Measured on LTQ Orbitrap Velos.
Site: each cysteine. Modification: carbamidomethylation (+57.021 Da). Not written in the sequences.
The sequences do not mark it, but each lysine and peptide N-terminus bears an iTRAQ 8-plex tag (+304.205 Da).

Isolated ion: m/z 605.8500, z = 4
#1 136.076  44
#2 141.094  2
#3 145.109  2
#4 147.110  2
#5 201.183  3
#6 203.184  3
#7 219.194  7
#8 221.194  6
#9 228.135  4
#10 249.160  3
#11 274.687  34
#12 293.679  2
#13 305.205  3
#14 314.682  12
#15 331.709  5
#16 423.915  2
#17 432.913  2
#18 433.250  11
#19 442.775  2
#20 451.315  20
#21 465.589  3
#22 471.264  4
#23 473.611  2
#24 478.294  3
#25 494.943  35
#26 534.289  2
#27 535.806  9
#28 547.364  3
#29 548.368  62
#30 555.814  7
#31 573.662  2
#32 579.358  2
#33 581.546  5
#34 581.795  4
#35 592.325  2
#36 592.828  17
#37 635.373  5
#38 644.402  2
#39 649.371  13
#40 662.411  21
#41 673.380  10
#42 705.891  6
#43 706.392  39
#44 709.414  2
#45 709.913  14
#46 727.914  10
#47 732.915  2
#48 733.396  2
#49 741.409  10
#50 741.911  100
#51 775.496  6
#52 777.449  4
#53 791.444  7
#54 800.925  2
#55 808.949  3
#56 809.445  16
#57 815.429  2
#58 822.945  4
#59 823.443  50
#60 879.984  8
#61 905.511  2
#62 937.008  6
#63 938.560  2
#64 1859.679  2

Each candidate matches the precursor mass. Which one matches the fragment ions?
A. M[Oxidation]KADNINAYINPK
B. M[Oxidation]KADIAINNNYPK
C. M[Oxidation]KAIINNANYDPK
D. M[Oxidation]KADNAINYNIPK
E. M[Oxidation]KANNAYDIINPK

Answer: A
The matched b and y ions number 18 for A, 9 for B, 7 for C, 13 for D and 14 for E.

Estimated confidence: confident
Assignments: 741.91 = b(8)++ | 548.37 = y(2) | 823.44 = b(9)++ | 136.08 = Y immonium | 706.39 = b(7)++ | 274.69 = y(2)++ | 662.41 = y(3) | 451.32 = y(1) | 592.83 = b(5)++ | 649.37 = b(6)++ | 535.81 = b(4)++ | 879.98 = b(10)++ | 937.01 = b(11)++ | 775.50 = y(4) | 331.71 = y(3)++ | 228.14 = internal NI | 478.29 = b(3)++ | 644.40 = y(3)-H2O | 733.40 = y(10)++ | 442.78 = b(2)++ | 938.56 = y(5)